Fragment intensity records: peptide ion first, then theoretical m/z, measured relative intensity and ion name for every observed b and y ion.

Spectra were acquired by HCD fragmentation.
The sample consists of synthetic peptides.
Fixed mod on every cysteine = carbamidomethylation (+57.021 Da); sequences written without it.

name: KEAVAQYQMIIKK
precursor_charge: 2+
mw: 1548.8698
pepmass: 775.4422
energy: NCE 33
mz: [147.113, 258.145, 275.208, 329.182, 388.292, 395.708, 428.250, 459.738, 499.287, 501.376, 525.258, 561.821, 627.346, 632.416, 646.873, 702.389, 711.395, 760.475, 790.409, 918.468, 923.538, 1049.508, 1051.597, 1122.634, 1162.593, 1221.702, 1275.677, 1292.740, 1421.782]
intensity: [359, 333, 1000, 308, 462, 51, 308, 103, 205, 205, 77, 51, 231, 231, 51, 51, 103, 154, 205, 333, 385, 487, 256, 770, 308, 205, 205, 308, 128]
ann: ["y1", "b2", "y2", "b3", "y3", "b7++", "b4", "b8++", "b5", "y4", "b9++", "y9++", "b6", "y5", "y11++", "b12++", "y12++", "y6", "b7", "b8", "y7", "b9", "y8", "y9", "b10", "y10", "b11", "y11", "y12"]

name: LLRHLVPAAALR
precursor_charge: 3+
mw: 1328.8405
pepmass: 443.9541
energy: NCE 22
mz: [299.687, 317.213, 349.221, 359.240, 366.748, 415.274, 430.277, 450.793, 501.314, 520.335, 598.367, 633.419, 732.488]
intensity: [1000, 220, 20, 10, 480, 10, 70, 10, 70, 50, 630, 130, 380]
ann: ["y6++", "b5++", "y7++", "y3", "b6++", "b7++", "y4", "b8++", "y5", "b4", "y6", "b5", "b6"]

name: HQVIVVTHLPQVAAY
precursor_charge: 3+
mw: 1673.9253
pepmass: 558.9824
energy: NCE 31
mz: [182.081, 253.118, 266.125, 324.155, 365.193, 457.764, 478.277, 514.306, 562.832, 577.346, 626.862, 676.396, 711.914, 747.433, 777.462, 914.521, 1027.605]
intensity: [980, 370, 240, 20, 120, 160, 80, 270, 80, 70, 1000, 590, 330, 90, 40, 60, 210]
ann: ["y1", "y2", "b2", "y3", "b3", "b8++", "b4", "b9++", "b10++", "b5", "b11++", "b12++", "b13++", "b14++", "b7", "b8", "b9"]

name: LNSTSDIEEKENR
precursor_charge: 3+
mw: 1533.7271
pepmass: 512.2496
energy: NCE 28
mz: [175.119, 228.134, 289.162, 315.166, 338.175, 402.696, 418.204, 459.238, 516.751, 546.299, 560.267, 610.791, 654.307, 675.342, 711.329, 804.385, 917.469, 1032.496, 1119.528]
intensity: [10, 190, 50, 30, 20, 10, 30, 80, 50, 40, 350, 210, 1000, 50, 510, 80, 20, 20, 30]
ann: ["y1", "b2", "y2", "b3", "y5++", "y6++", "y3", "y7++", "y8++", "y4", "y9++", "y10++", "y11++", "y5", "y12++", "y6", "y7", "y8", "y9"]

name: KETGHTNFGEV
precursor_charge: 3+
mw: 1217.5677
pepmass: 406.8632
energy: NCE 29
mz: [118.086, 247.129, 258.145, 277.140, 327.664, 359.193, 384.685, 416.214, 458.220, 486.730, 551.252, 553.273, 654.321, 768.363, 972.453]
intensity: [1000, 10, 40, 30, 50, 50, 640, 30, 350, 950, 400, 120, 50, 100, 90]
ann: ["y1", "y2", "b2", "b5++", "b6++", "b3", "b7++", "b4", "b8++", "b9++", "b10++", "b5", "b6", "b7", "b9"]

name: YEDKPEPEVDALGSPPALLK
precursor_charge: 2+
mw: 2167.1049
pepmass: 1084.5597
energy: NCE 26
mz: [147.113, 260.197, 293.113, 373.281, 408.140, 536.235, 541.371, 633.288, 638.424, 703.898, 725.456, 762.330, 782.477, 816.946, 880.993, 895.561, 898.423, 938.507, 954.965, 966.598, 988.426, 1011.507, 1081.625, 1087.494, 1180.694, 1202.521, 1386.642, 1406.789, 1530.696, 1632.884]
intensity: [30, 140, 70, 60, 390, 600, 130, 40, 1000, 60, 160, 810, 340, 200, 530, 130, 170, 750, 210, 400, 60, 300, 200, 200, 130, 350, 160, 570, 340, 680]
ann: ["y1", "y2", "b2", "y3", "b3", "b4", "y5", "b5", "y6", "y14++", "y7", "b6", "y8", "y16++", "y17++", "y9", "b17++", "y18++", "b18++", "y10", "b8", "b19++", "y11", "b9", "y12", "b10", "b12", "y14", "b14", "y16"]

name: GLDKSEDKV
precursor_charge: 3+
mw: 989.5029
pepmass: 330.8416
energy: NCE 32
mz: [118.086, 171.113, 246.181, 353.193, 361.208, 373.172, 410.706, 490.251, 577.283]
intensity: [333, 246, 597, 228, 438, 123, 298, 105, 1000]
ann: ["y1", "b2", "y2", "y6++", "y3", "b7++", "y7++", "y4", "y5"]

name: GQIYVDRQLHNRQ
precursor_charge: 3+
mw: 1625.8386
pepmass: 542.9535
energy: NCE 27
mz: [147.076, 186.087, 277.643, 299.171, 417.220, 462.235, 476.265, 533.779, 554.279, 583.313, 664.845, 721.387]
intensity: [20, 600, 20, 100, 40, 20, 110, 110, 60, 270, 1000, 850]
ann: ["y1", "b2", "y4++", "b3", "y3", "b4", "y7++", "y8++", "y4", "y9++", "y10++", "y11++"]

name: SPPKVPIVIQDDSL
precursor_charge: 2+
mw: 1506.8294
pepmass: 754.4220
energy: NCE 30
mz: [132.102, 185.092, 219.134, 409.760, 410.240, 449.188, 466.302, 509.308, 530.332, 577.246, 587.845, 645.359, 662.380, 688.875, 690.330, 719.445, 789.399, 818.513, 931.598, 999.536, 1059.656, 1174.683, 1289.710, 1323.752]
intensity: [60, 480, 420, 160, 200, 80, 150, 960, 90, 390, 70, 130, 90, 70, 240, 480, 90, 1000, 800, 210, 240, 120, 140, 390]
ann: ["y1", "b2", "y2", "b8++", "b4", "y4", "b9++", "b5", "b10++", "y5", "b11++", "b12++", "y12++", "b13++", "y6", "b7", "y7", "b8", "b9", "y9", "b10", "b11", "b12", "y12"]

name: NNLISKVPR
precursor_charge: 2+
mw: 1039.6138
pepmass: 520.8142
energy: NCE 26
mz: [175.119, 229.093, 272.172, 342.177, 350.229, 371.240, 406.771, 455.261, 463.793, 499.335, 542.293, 586.367, 699.451, 769.457, 812.535, 926.578]
intensity: [30, 730, 270, 810, 40, 180, 180, 150, 190, 130, 30, 1000, 890, 80, 310, 10]
ann: ["y1", "b2", "y2", "b3", "y6++", "y3", "y7++", "b4", "y8++", "y4", "b5", "y5", "y6", "b7", "y7", "y8"]

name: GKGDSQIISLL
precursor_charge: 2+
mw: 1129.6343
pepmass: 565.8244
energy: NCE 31
mz: [132.102, 186.124, 245.186, 343.677, 400.219, 443.735, 573.263, 686.347, 799.431, 886.463, 999.547]
intensity: [570, 130, 450, 60, 100, 250, 490, 1000, 530, 790, 360]
ann: ["y1", "b2", "y2", "b7++", "b8++", "b9++", "b6", "b7", "b8", "b9", "b10"]

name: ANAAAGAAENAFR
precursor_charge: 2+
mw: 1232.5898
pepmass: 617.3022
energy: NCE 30
mz: [175.119, 186.087, 257.124, 322.187, 328.162, 354.177, 393.224, 399.199, 453.725, 456.220, 489.244, 507.267, 527.257, 636.310, 707.347, 778.384, 835.406, 906.443, 977.480, 1048.517]
intensity: [60, 480, 690, 40, 290, 110, 30, 80, 30, 30, 20, 110, 30, 140, 340, 200, 1000, 840, 340, 140]
ann: ["y1", "b2", "b3", "y2", "b4", "y6++", "y3", "b5", "y9++", "b6", "y10++", "y4", "b7", "y5", "y6", "y7", "y8", "y9", "y10", "y11"]